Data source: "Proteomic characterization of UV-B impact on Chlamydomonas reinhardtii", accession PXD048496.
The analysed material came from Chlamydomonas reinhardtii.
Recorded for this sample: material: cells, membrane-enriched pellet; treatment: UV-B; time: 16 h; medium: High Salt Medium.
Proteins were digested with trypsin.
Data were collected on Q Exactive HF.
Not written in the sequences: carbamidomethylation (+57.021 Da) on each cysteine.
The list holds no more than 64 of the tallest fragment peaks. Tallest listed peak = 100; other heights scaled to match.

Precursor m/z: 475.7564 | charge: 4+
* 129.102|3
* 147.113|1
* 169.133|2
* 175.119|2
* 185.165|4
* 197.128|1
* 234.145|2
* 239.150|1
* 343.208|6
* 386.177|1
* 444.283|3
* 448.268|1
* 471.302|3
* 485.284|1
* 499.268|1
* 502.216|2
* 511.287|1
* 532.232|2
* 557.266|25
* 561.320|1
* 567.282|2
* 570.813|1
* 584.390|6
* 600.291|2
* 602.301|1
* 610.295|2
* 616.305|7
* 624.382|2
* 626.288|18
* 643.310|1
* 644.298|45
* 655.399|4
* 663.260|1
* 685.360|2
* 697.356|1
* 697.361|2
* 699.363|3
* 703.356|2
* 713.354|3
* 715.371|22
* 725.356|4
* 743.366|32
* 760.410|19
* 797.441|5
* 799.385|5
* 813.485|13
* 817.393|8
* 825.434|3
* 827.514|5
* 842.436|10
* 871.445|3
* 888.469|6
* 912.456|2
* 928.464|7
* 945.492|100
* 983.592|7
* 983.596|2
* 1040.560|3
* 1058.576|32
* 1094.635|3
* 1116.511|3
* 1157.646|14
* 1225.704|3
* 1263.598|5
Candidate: VREGDSVVIGQCRPLSK, probability 0.99
Calculated monoisotopic mass: 1898.9996 Da; Share of listed intensity explained: 74%; Source protein: Small ribosomal subunit protein uS17 N-terminal domain-containing protein (CHLRE_12g514500v5, A8JHC3); Observed mass: 1898.996 Da; Residues whose order the peaks leave open: V1-D5, C12-R13, P14-L15
Peak annotations:
y(1)-H2O 129.102
y(1) 147.113
y(2) 234.145
b(2)-NH3 239.150
y(4) 444.283
internal GQCR 502.216
b(5) 557.266
a(6) 616.305
b(6)-H2O 626.288
b(6) 644.298
a(7) 715.371
b(7)-H2O 725.356
b(7) 743.366
y(6) 760.410
b(8) 842.436
y(7)-NH3 871.445
y(7) 888.469
y(8)-NH3 928.464
y(8) 945.492
y(9)-H2O 1040.560
y(9) 1058.576
y(10) 1157.646